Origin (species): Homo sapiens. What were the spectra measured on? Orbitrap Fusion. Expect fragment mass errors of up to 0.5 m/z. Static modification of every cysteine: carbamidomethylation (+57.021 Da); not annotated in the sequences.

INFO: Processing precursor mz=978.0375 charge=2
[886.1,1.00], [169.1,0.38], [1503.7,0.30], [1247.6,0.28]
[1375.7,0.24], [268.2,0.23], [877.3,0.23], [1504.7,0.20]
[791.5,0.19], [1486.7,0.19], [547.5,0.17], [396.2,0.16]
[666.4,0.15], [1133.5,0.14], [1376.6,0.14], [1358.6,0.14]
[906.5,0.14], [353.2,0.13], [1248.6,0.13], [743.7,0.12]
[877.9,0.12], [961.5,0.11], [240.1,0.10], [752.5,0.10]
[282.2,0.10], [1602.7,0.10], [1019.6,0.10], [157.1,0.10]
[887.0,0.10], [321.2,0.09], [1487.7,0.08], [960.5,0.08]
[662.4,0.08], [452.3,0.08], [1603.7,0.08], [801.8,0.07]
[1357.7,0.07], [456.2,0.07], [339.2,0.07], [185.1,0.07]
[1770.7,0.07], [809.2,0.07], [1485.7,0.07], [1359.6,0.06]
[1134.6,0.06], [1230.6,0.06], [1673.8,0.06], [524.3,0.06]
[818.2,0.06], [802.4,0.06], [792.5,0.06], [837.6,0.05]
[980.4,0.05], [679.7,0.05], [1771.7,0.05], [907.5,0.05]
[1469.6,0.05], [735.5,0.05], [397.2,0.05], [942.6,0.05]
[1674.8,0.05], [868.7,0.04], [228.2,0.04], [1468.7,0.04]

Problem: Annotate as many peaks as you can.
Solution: 321.2 y2, 547.5 y4, 662.4 y5, 791.5 y6, 906.5 y7, 1019.6 y8, 1133.5 y9, 1247.6 y10, 1375.7 y11, 1503.7 y12, 752.5 y12++, 1602.7 y13, 801.8 y13++, 1673.8 y14, 837.6 y14++, 886.1 y15++, 942.6 y16++, 185.1 b2, 282.2 b3, 353.2 b4, 452.3 b5, 1230.6 y10-NH3, 1357.7 y11-H2O, 1358.6 y11-NH3, 1485.7 y12-H2O, 1486.7 y12-NH3, 157.1 a2, 792.5 y6 M+1, 907.5 y7 M+1, 1134.6 y9 M+1, 1248.6 y10 M+1, 1359.6 y11-NH3 M+1, 1376.6 y11 M+1, 1487.7 y12-NH3 M+1, 1603.7 y13 M+1, 1674.8 y14 M+1

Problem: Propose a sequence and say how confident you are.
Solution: ALPAVQQNNLDEDLIR(+10)K(+8)
Certainty: firm, 99%
Alternatives: none found

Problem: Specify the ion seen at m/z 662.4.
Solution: m/z 662.4 is due to y5, that is, the last 5 residues (DLIRK), charge 1+.

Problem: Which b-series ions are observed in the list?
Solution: b2, b3, b4 and b5.